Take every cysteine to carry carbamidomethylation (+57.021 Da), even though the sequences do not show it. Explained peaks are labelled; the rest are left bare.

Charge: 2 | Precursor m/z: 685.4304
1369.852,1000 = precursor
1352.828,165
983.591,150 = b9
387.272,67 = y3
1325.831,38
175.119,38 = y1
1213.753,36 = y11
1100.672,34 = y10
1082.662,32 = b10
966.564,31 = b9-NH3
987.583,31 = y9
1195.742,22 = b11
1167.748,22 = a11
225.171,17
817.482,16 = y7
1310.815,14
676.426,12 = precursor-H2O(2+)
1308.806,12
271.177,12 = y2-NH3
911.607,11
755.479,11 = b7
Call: RLIGITTLDVIR
Match probability: 99%
Modified residues: none
Elemental formula: C61H112N18O17
Precursor mass error: +0.7 ppm
Bonds covered: 8 of 11
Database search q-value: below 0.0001
Observed mass: 1368.846 Da
Residues whose order the peaks leave open: G4-I5, L8-D9

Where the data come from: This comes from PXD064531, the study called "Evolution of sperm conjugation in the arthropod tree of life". Sample details: organism: Cuerna striata; material: spermatostyles (pooled from several males); extract: SDS-PAGE gel slice, in-gel tryptic digest; fraction: gel slice 3. Enzymatic digestion was performed using trypsin. For these measurements the instrument was Orbitrap Fusion Lumos.